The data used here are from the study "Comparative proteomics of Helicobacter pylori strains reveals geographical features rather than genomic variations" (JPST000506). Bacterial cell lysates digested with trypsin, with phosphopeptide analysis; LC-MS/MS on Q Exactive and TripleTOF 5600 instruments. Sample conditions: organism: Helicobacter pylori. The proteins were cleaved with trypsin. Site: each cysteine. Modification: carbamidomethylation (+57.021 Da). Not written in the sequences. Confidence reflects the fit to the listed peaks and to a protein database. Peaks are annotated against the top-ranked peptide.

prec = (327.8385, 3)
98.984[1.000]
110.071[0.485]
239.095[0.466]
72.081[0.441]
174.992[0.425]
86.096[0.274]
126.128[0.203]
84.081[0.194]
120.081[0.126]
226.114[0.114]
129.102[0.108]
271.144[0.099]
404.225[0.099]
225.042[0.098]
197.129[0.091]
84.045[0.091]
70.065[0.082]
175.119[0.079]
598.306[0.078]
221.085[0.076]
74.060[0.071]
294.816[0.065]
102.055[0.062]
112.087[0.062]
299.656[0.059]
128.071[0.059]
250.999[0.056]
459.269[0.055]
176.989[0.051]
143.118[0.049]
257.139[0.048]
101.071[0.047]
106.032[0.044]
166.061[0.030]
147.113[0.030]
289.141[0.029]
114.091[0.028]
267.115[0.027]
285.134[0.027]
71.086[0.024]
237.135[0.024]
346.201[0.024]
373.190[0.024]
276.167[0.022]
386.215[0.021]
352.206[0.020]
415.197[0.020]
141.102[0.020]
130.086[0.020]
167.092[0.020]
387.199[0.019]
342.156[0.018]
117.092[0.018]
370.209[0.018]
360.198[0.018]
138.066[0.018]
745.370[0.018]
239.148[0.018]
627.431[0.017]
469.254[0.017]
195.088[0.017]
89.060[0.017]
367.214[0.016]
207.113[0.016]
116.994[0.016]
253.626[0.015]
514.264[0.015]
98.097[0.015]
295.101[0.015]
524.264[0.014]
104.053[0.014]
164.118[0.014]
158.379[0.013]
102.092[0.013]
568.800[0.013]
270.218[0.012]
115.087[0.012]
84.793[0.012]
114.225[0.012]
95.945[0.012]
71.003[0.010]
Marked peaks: 72.081 = Imm-V | 74.060 = Imm-T | 84.045 = Imm-Q-NH3 | 101.071 = Imm-Q | 110.071 = Imm-H | 112.087 = Imm-R-NH3 | 120.081 = Imm-F | 175.119 = y(1) | 237.135 = b(2) | 271.144 = y(4)++ | 276.167 = y(2) | 294.816 = y(7)+++ | 299.656 = y(5)++ | 342.156 = int. HFG | 373.190 = y(6)++ | 386.215 = y(3)-H2O | 387.199 = y(3)-NH3 | 404.225 = y(3) | 598.306 = y(5) | 745.370 = y(6)
Sequences that fit:
- VHFGHQTR, 85%
Chemical formula: C43H64N16O11 | Bond coverage: 7 of 7 | Taxon: Helicobacter pylori | Termini: one end was not made by the enzyme | Order not shown by the fragments: none